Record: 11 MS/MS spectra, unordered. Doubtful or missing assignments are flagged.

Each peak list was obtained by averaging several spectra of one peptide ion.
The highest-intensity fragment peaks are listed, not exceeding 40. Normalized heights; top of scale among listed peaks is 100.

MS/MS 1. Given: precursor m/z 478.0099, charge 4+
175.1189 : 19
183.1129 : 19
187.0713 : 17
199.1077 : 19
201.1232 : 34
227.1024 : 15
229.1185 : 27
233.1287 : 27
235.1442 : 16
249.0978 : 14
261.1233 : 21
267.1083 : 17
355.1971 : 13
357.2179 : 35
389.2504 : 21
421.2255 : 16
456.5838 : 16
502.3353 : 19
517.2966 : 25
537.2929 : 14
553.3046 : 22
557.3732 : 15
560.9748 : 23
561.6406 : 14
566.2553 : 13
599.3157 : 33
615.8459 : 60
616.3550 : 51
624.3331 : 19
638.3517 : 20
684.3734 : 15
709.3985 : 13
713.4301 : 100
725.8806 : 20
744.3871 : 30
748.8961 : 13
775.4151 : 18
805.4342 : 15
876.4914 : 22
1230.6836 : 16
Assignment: LDAIEHPEKYPNLTIR [99%]
Formula: C86H137N23O26
Explained intensity: 72%
Source protein: PFL-like enzyme TdcE (tdcE, P42632)
Identified fragments:
713.4301,y6
615.8459,y10++
616.3550,y10++ iso1
357.2179,y6++
201.1232,a2
599.3157,y15+++
229.1185,b2
233.1287,internal YP-CO
560.9748,y14+++
876.4914,y7
389.2504,y3
261.1233,internal YP
502.3353,y4
199.1077,internal PE-CO
175.1189,y1
267.1083,internal EH
187.0713,internal DA
456.5838,y11+++
1230.6836,y10
227.1024,internal PE
684.3734,y11++
805.4342,y13++
249.0978,internal EH-H2O
537.2929,y13+++
355.1971,internal PEK
748.8961,y12++

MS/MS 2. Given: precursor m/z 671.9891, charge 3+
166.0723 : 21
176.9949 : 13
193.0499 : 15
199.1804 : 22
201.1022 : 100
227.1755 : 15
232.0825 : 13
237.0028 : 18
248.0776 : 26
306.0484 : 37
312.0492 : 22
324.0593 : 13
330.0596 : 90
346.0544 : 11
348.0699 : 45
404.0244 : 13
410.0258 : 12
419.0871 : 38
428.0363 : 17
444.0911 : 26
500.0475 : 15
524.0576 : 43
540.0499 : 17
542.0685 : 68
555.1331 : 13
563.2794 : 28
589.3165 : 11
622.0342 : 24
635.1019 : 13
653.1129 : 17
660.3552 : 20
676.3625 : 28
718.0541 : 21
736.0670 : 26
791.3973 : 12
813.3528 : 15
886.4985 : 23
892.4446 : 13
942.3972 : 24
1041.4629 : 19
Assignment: LEFTGQS(+79.97)VDAPLLSETAR [40%] / LEFT(+79.97)GQSVDAPLLSETAR [20%]
Identified fragments for the first candidate:
563.2794,y5
676.3625,y6
942.3972,b8
886.4985,y8

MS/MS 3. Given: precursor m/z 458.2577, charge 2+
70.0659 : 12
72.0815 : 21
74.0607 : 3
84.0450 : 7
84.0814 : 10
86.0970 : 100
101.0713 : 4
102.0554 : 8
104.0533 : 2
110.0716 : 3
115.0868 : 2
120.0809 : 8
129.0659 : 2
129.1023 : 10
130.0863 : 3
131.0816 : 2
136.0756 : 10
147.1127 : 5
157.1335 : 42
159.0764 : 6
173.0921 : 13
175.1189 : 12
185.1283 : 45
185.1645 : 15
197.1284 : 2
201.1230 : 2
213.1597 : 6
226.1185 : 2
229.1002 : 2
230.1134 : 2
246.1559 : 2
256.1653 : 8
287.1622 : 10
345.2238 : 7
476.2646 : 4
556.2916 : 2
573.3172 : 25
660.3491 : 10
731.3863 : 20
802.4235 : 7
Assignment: LAASPMVAR [99%]
Formula: C39H70N12O11S
Explained intensity: 75%
Source protein: DNA repair protein RadA (radA, P24554)
Identified fragments:
86.0970,immonium L/I
185.1283,b2
157.1335,a2
573.3172,y5
72.0815,immonium V
731.3863,y7
175.1189,y1
70.0659,immonium P
287.1622,y5++
660.3491,y6
256.1653,b3
345.2238,y3
802.4235,y8
159.0764,internal AS
476.2646,y4
230.1134,internal AAS
229.1002,internal PM
131.0816,internal AS-CO
246.1559,y2
104.0533,immonium M
556.2916,y5-NH3

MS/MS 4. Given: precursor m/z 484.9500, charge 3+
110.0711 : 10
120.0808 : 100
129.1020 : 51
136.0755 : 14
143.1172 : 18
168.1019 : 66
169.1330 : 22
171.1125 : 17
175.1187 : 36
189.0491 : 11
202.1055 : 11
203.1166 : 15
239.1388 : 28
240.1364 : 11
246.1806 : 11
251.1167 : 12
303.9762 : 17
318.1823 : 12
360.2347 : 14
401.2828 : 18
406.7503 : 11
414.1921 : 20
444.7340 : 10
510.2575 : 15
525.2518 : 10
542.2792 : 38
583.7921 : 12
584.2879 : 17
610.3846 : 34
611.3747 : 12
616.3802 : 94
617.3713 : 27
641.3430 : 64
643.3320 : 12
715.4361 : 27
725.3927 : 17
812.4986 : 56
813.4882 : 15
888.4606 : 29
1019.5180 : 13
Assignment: KPGMQVPVSQLIR [99%]
Formula: C64H113N19O17S
Explained intensity: 36%
Source protein: D-alanyl-D-alanine carboxypeptidase DacA (dacA, P0AEB2)
Identified fragments:
616.3802,y5
641.3430,b6
812.4986,y7
542.2792,b5
175.1187,y1
715.4361,y6
401.2828,y3
813.4882,y7 iso1
406.7503,y7++
525.2518,b5-NH3

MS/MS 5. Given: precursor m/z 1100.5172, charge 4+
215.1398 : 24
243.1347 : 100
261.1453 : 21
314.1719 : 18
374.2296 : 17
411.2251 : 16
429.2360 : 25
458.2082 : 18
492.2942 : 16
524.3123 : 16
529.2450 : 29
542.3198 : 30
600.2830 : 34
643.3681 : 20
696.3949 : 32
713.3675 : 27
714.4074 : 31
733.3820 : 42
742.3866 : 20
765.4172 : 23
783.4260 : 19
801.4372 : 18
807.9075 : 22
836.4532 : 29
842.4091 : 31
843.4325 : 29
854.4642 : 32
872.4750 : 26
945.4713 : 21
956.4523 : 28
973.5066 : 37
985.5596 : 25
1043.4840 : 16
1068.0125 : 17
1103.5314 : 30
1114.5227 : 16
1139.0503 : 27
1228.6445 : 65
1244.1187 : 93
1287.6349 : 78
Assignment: LEAGMNLYSQEMDETISPLAANMGWTIAWEPADRDFIGR [60%]
Identified fragments:
243.1347,b2
1244.1187,y22++
1287.6349,y23++
1103.5314,y19++
1139.0503,y20++
215.1398,a2
945.4713,y16++
314.1719,b3
1068.0125,y18++
492.2942,y4

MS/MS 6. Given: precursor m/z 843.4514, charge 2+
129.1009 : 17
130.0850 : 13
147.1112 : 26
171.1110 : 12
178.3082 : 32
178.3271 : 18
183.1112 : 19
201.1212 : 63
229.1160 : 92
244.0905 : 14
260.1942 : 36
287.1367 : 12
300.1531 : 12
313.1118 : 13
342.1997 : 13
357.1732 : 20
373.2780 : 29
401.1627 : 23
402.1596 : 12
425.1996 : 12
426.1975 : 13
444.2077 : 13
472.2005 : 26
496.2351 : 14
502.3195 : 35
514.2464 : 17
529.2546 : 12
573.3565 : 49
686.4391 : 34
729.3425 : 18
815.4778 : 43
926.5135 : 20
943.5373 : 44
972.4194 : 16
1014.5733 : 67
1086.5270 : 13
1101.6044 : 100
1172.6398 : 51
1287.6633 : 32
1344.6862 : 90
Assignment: LDIGDASAQELAEILK [99%]
Formula: C73H124N18O27
Explained intensity: 82%
Source protein: Phosphoglycerate kinase (pgk, P0A799)
Identified fragments:
1101.6044,y10
229.1160,b2
1344.6862,y13
1014.5733,y9
201.1212,a2
1172.6398,y11
573.3565,y5
943.5373,y8
815.4778,y7
260.1942,y2
502.3195,y4
686.4391,y6
1287.6633,y12
373.2780,y3
147.1112,y1
401.1627,internal DIGD
926.5135,y8-NH3
357.1732,internal IGDA
129.1009,y1-H2O
514.2464,b5
244.0905,internal GDA
496.2351,b5-H2O
130.0850,y1-NH3
342.1997,b3
402.1596,internal DIGD iso1
287.1367,internal SAQ
171.1110,internal IG

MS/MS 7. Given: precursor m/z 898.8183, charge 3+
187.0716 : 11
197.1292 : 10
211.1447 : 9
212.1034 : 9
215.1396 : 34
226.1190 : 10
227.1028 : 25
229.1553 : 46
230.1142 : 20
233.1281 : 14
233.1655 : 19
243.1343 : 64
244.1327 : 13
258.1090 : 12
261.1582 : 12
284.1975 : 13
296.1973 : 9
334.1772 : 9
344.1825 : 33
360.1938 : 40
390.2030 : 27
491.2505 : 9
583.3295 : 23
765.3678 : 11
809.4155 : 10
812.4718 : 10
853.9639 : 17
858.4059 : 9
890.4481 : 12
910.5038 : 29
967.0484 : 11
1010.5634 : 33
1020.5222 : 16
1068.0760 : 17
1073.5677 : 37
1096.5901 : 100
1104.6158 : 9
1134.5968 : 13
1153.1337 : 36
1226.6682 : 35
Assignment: LEFLGDSILSYVIANALYHRFPR [90%]
Formula: C127H192N32O33
Explained intensity: 51%
Source protein: Ribonuclease 3 (rnc, P0A7Y0)
Identified fragments:
1096.5901,y19++
243.1343,b2
1153.1337,y20++
1226.6682,y21++
215.1396,a2
1010.5634,y17++
910.5038,y15++
390.2030,b3
233.1655,internal FL-CO
1068.0760,y18++
853.9639,y14++
284.1975,internal VIA
261.1582,internal FL
967.0484,y16++

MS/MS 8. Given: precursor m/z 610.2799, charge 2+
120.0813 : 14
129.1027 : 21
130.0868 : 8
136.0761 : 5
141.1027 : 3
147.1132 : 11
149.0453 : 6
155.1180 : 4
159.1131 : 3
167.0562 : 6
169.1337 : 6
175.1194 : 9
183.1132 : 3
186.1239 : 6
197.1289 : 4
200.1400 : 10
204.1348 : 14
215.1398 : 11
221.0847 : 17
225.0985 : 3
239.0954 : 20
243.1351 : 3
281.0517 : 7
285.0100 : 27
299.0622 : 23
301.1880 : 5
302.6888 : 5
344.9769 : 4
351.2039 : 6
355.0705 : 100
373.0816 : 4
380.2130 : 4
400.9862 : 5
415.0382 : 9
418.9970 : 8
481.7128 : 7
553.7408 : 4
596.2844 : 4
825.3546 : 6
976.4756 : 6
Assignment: LGSHNDMNFGK [99%]
Formula: C51H78N16O17S
Explained intensity: 24%
Identified fragments:
129.1027,y1-H2O
120.0813,immonium F
204.1348,y2
147.1132,y1
130.0868,y1-NH3
481.7128,y8++
825.3546,y7
351.2039,y3
186.1239,y2-H2O
553.7408,y10++
596.2844,y5

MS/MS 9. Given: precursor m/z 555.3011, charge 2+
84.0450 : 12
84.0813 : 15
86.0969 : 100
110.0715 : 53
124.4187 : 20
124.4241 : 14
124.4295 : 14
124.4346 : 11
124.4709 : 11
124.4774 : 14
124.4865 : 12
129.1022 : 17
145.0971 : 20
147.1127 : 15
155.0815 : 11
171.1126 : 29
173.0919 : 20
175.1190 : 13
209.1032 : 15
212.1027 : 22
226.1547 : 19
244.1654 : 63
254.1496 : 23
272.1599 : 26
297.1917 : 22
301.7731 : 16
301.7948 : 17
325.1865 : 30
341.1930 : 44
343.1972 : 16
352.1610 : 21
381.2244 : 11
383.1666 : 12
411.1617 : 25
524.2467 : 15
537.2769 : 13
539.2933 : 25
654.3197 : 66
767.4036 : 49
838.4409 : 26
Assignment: LGTAIDSAHPK [99%]
Formula: C48H80N14O16
Explained intensity: 69%
Identified fragments:
86.0969,immonium L/I
654.3197,y6
244.1654,y2
110.0715,immonium H
767.4036,y7
325.1865,b4-H2O
171.1126,b2
272.1599,b3
838.4409,y8
539.2933,y5
411.1617,internal DSAH
254.1496,b3-H2O
173.0919,internal TA
145.0971,internal TA-CO
226.1547,y2-H2O
129.1022,y1-H2O
343.1972,b4
84.0813,immonium K-NH3
209.1032,internal AH
147.1127,y1
381.2244,y3
155.0815,internal TA-H2O

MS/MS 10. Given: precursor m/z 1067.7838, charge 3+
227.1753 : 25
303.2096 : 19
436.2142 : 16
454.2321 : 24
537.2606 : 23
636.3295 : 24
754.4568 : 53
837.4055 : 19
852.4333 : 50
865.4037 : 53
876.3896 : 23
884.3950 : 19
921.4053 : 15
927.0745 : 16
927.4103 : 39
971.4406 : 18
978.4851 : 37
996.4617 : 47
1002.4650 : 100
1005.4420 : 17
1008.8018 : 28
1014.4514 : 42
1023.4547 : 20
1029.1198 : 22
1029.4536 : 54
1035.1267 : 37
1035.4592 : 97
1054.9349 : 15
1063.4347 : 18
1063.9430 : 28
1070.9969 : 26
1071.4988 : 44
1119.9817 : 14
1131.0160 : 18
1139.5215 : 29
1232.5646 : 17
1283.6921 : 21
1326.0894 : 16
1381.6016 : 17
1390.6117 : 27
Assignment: no peptide assigned

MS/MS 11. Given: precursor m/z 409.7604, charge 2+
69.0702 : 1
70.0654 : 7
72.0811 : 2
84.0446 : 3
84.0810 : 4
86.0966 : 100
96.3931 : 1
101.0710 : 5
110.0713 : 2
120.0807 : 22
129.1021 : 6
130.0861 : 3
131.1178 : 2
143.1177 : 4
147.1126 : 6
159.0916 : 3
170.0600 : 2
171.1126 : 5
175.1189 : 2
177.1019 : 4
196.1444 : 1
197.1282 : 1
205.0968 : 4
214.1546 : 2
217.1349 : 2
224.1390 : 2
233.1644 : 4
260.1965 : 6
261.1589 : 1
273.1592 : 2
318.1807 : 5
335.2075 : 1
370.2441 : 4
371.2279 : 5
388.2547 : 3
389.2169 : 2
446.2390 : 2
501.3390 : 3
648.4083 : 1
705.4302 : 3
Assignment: LGFIQLK [99%]
Formula: C40H67N9O9
Explained intensity: 86%
Identified fragments:
86.0966,immonium L/I
120.0807,immonium F
260.1965,y2
147.1126,y1
129.1021,y1-H2O
371.2279,y3-NH3
101.0710,immonium Q
318.1807,b3
171.1126,b2
143.1177,a2
370.2441,y3-H2O
177.1019,internal GF-CO
233.1644,internal FI-CO
84.0810,immonium K-NH3
205.0968,internal GF
130.0861,y1-NH3
501.3390,y4
388.2547,y3
84.0446,immonium Q-NH3
705.4302,y6
389.2169,internal FIQ
446.2390,internal GFIQ
261.1589,internal FI
648.4083,y5

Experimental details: Biological source: Escherichia coli. The experiment used HCD for fragmentation.